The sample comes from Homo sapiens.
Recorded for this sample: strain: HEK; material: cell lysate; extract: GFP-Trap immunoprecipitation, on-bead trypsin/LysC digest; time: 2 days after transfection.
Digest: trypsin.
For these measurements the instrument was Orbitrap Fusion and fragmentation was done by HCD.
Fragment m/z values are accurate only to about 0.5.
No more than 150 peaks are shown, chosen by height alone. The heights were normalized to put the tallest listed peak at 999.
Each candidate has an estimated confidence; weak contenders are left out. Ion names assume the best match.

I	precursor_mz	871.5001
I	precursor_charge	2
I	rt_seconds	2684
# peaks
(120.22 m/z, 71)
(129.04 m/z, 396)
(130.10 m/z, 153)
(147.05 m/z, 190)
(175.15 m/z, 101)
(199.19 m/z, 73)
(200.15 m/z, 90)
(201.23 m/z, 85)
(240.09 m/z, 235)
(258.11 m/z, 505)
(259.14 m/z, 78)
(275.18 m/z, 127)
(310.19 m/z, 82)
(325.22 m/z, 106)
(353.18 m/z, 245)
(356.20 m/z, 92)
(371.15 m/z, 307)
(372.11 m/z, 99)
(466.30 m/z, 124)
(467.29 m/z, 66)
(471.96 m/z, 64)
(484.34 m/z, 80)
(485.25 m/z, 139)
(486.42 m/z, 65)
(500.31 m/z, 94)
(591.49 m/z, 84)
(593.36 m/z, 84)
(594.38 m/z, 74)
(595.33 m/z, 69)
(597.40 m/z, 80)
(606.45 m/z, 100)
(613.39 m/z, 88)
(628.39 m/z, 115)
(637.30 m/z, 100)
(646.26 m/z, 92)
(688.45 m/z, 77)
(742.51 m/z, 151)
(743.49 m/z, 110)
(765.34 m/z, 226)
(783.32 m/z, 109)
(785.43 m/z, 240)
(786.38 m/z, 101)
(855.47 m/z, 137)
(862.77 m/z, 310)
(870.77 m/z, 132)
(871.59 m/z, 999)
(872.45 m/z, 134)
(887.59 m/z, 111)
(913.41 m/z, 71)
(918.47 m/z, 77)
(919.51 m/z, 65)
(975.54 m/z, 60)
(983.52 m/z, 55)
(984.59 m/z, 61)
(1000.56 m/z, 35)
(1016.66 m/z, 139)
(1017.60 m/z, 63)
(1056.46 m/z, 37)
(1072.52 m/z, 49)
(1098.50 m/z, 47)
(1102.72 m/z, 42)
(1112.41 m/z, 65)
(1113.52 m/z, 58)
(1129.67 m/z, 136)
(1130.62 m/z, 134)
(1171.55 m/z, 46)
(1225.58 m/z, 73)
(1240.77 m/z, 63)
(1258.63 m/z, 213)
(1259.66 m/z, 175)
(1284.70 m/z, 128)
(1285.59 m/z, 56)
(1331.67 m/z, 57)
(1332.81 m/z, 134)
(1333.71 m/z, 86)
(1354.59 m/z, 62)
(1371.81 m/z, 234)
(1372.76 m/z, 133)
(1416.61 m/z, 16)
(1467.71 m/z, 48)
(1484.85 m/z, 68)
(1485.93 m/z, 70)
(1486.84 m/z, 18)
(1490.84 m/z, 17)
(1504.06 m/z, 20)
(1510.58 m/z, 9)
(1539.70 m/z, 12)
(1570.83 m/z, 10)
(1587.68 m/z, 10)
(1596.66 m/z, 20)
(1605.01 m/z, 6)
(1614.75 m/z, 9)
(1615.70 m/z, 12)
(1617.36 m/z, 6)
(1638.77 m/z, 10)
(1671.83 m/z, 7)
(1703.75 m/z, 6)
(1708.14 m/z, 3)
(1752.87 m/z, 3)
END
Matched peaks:
mz,ion
147.05,y1
275.18,y2
646.26,y5
887.59,y7
1016.66,y8
1129.67,y9
1258.63,y10
1371.81,y11
1484.85,y12
258.11,b2
371.15,b3
484.34,b4
613.39,b5
855.47,b7
1225.58,b10
1354.59,b11
1467.71,b12
129.04,y1-H2O
500.31,y4-NH3
628.39,y5-H2O
240.09,b2-H2O
353.18,b3-H2O
466.30,b4-H2O
862.77,p-H2O 2+
372.11,b3 iso1
1017.60,y8 iso1
1259.66,y10 iso1
1372.76,y11 iso1
1485.93,y12 iso1
Peptide candidates:
- EQIIELELKEEIKK	99%
PTMs: none
Calculated mass: 1740.9873 Da
Explained intensity: 45%
From protein: Stalled ribosome sensor GCN1 (GCN1, Q92616)
Location: 803-816
Neutral mass: 1740.986 Da